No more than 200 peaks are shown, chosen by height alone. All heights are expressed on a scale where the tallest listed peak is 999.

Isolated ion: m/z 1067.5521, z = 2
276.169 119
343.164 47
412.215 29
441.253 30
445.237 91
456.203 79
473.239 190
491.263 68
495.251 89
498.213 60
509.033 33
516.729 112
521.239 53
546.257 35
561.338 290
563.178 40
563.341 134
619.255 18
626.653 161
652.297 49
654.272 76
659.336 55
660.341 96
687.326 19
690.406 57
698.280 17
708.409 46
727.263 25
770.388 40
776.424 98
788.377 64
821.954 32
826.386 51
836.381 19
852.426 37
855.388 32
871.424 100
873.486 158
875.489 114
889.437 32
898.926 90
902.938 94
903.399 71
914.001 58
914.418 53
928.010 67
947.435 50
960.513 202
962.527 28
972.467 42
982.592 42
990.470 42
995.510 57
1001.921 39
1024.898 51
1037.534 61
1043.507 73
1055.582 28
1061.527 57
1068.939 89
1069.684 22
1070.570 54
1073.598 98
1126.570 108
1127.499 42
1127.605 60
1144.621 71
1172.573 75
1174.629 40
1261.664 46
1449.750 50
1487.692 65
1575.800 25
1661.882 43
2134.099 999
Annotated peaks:
- 561.338: y5
- 776.424: y7 +SQ
- 873.486: y8 +P
- 960.513: y9 +S
- 1073.598: y10 +L
- 1144.621: y11 +A
- 1661.882: y16
- 995.510: y19^2+ +TNI
- 473.239: b5
- 687.326: b7 +N[Deamidated]V
- 788.377: b8 +T
- 889.437: b9 +T
- 990.470: b10 +T
- 1061.527: b11 +A
- 276.169: y2-18
- 1055.582: y10-18
- 1127.605: y11-17
- 456.203: b5-17
- 871.424: b9-18
- 972.467: b10-18
- 1043.507: b11-18
- 445.237: a5
- 659.336: a7
- 2134.099: parent
- 412.215: internal-SQPV
Shortlist:
1. SGTNIN[Deamidated]VTTTALSPSQPVAFK - 0.98
Mods: deamidation on N6
Formula: C93H152N24O33
Precursor mass error: -2.7 ppm
Intensity explained: 52%
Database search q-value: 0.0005
From protein: Invasion protein B homolog BruAb1_0366 (BruAb1_0366, Q57F20)
Protein positions: 135-155

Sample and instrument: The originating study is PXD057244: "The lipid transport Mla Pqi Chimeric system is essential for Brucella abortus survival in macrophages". Taxonomy: Brucella abortus. The sample: material: cell lysate; extract: Strep-tag affinity pull-down of MpcA (MagStrep XT beads). Digestion: trypsin. The measurements were made on timsTOF Pro.